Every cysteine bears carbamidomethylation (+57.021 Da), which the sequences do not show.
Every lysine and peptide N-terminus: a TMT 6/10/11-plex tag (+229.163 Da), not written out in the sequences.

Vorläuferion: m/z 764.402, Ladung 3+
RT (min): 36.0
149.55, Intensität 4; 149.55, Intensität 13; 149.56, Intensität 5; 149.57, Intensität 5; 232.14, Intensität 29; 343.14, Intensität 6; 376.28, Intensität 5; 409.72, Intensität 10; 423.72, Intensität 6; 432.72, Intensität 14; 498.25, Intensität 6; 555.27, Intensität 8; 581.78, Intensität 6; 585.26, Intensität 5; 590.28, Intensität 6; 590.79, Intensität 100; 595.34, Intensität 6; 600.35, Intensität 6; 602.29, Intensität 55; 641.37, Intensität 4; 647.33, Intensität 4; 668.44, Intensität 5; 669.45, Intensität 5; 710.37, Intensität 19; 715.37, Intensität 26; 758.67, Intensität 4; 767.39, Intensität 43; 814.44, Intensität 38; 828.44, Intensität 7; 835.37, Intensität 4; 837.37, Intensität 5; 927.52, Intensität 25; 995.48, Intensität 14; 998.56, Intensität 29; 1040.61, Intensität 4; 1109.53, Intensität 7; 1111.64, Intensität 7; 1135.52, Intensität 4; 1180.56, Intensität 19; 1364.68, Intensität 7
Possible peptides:
1. AFFDGPMNALAIVLPASN(+0.98)GR [fairly confident]
Bond coverage: 12 of 19 | Protein's organism: Chaetomium thermophilum
Peak annotations: 602.29 y6, 767.39 b5, 814.44 y8, 232.14 y2, 998.56 y10, 715.37 y7, 927.52 y9, 1180.56 b9, 710.37 b4, 995.48 b7, 1364.68 b11, 1111.64 y11, 1109.53 b8, 595.34 b3, 343.14 PMN internal, 585.26 y6-NH3

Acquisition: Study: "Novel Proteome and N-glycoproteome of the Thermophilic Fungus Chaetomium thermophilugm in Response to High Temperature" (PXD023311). Sample organism: Thermochaetoides thermophila. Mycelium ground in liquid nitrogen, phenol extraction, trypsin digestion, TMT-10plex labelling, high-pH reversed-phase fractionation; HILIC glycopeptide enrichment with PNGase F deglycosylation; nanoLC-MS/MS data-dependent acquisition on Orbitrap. Sample conditions: strain: CGMCC 3.17990; material: mycelium; medium: CCM medium; time: 3 days growth; temperature: 30, 50 and 55 °C mixed in one TMT set; fraction: 5. The protease used was trypsin. Instrument: Q Exactive Plus (fragmentation by HCD).